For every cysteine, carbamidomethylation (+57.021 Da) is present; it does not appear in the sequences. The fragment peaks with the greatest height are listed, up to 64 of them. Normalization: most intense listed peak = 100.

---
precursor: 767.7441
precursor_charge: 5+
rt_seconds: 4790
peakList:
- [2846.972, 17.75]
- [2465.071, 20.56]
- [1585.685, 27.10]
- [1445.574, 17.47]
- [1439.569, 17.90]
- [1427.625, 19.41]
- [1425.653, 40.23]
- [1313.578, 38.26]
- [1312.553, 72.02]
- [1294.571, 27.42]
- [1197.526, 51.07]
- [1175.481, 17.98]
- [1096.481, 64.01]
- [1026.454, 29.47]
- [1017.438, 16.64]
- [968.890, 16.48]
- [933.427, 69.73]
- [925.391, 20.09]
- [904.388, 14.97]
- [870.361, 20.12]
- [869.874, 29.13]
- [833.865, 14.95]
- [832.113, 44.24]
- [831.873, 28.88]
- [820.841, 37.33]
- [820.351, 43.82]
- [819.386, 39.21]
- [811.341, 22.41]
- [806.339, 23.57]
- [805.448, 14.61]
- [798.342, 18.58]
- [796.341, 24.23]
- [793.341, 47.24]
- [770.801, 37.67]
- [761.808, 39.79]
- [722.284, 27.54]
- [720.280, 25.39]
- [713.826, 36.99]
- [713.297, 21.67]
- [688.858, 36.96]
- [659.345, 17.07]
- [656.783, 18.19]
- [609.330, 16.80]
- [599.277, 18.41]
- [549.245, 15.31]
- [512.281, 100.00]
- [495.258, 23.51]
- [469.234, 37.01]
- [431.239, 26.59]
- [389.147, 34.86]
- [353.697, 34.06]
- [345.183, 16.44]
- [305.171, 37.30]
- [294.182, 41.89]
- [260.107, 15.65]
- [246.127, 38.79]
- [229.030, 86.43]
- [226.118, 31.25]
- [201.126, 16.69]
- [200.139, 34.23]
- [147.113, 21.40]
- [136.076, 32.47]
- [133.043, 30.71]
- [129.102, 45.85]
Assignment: AKSPQPPVEEEDEHFDDTVVCLDTYNCDLHFK
Certainty: 99%
Modifications: only the fixed ones
Chemical formula: C166H244N42O59S2
Calculated mass: 3833.6825 Da
Precursor error: +0.4 ppm
Explained intensity: 55%
Bond coverage: 17 of 31
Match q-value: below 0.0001
Protein: Heterogeneous nuclear ribonucleoprotein U (HNRNPU, Q00839)
Taxon: Homo sapiens
Annotated peaks: 512.28 (b5), 1312.55 (y10), 933.43 (y7), 1096.48 (y8), 1197.53 (y9), 793.34 (y12²⁺), 129.10 (y1-H2O), 294.18 (y2), 1425.65 (y11), 819.39 (y6), 305.17 (b6²⁺), 389.15 (int CLD), 200.14 (b2), 353.70 (b7²⁺), 136.08 (imm. Y), 226.12 (int PQ), 133.04 (imm. C(cam)), 1026.45 (b18²⁺), 1294.57 (y10-H2O), 1585.69 (y12), 431.24 (y3), 495.26 (b5-NH3), 147.11 (y1), 599.28 (y9²⁺), 656.78 (y10²⁺), 659.35 (y5), 609.33 (b6), 1017.44 (b18-H2O²⁺), 345.18 (b7-NH3²⁺), 260.11 (int VC), 833.87 (y13-H2O²⁺), 805.45 (b8)

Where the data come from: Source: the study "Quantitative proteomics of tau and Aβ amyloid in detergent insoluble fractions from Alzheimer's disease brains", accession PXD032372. The sample was sourced from Homo sapiens. Sample conditions: material: frontal cortex; clinical group: Alzheimer's disease. Cleaved with trypsin. Fragment spectra were generated by HCD and measured on Orbitrap Eclipse.